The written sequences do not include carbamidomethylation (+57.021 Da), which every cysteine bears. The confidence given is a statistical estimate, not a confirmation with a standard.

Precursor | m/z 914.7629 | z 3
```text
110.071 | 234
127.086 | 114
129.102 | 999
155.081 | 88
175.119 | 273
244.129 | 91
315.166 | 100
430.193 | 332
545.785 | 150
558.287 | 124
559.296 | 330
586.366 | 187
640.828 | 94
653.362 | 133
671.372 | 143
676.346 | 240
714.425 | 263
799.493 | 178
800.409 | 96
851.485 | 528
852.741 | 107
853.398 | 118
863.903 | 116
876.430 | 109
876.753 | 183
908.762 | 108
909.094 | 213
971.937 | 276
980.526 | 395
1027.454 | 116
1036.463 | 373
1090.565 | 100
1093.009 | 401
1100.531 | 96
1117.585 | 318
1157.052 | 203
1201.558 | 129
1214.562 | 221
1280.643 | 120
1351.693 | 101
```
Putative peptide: DAKDKLESEMEDAYHEHQANLLR
Reliability: near certain, 99%
PTMs: none
Calculated mass: 2741.2715 Da
Error: -1.7 ppm
Protein match: Splicing factor, proline- and glutamine-rich (Sfpq, Q8VIJ6)
Location: 506-528
Protein's organism: Mus musculus
Neutral mass: 2741.267 Da
Residues the ladder does not order: D1-A2, S8-E9, M10-D12, A19-L22
Matched peaks: 110.071 is immonium H | 175.119 is y1 | 244.129 is int(KD) | 315.166 is b3 | 430.193 is b4 | 558.287 is b5 | 559.296 is y9++ | 586.366 is y5 | 640.828 is y10++ | 653.362 is b6-H2O | 671.372 is b6 | 676.346 is y11++ | 714.425 is y6 | 800.409 is b7 | 851.485 is y7 | 852.741 is y21+++ | 863.903 is y14++ | 908.762 is precursor-H2O+++ | 909.094 is precursor-NH3+++ | 971.937 is y16++ | 980.526 is y8 | 1027.454 is y17-H2O++ | 1036.463 is y17++ | 1093.009 is y18++ | 1117.585 is y9 | 1157.052 is y19++ | 1214.562 is y20++ | 1280.643 is y10 | 1351.693 is y11

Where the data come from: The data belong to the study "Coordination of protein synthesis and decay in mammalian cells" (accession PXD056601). This sample is of Mus musculus origin. Proteolytic enzyme: trypsin. The instrument in this experiment was Orbitrap Exploris 480; ions were fragmented by HCD.